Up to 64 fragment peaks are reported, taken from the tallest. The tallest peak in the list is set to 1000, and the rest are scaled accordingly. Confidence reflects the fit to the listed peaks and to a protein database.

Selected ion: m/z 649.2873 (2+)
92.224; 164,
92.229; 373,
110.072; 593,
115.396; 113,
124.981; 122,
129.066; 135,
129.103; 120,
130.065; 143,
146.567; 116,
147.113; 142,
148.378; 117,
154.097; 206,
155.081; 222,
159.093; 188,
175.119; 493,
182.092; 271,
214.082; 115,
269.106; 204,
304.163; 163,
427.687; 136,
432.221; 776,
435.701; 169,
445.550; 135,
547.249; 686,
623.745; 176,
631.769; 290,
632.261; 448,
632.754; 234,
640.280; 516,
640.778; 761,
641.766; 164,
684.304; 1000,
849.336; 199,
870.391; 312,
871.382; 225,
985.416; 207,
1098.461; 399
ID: QANNWHDQER
Estimated confidence: 99%
PTMs: none | Elemental formula: C53H76N20O19 | Calculated mass: 1296.5596 Da | Precursor mass error: +0.4 ppm | Matched intensity: 60% | Backbone bonds with an ion: 7 of 9 | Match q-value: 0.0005 | Source protein: Tiggrin (Tig, Q9VMD9)
Fragment annotation: H immonium (110.072), W immonium (159.093), y1 (175.119), b2-H2O (182.092), y2 (304.163), y3 (432.221), y6(2+) (435.701), y4 (547.249), precursor-H2O(2+) (640.280), precursor-NH3(2+) (640.778), y5 (684.304), b7-NH3 (849.336), y6 (870.391), y8 (1098.461)

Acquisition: Sample species: Drosophila melanogaster. Experimental condition: material: larval hemolymph; genotype: fat body Mgat2-V5-TurboID (Golgi-targeted); treatment: wing disc ablation. The protease used was trypsin. The instrument was Q Exactive, and the fragmentation method was HCD.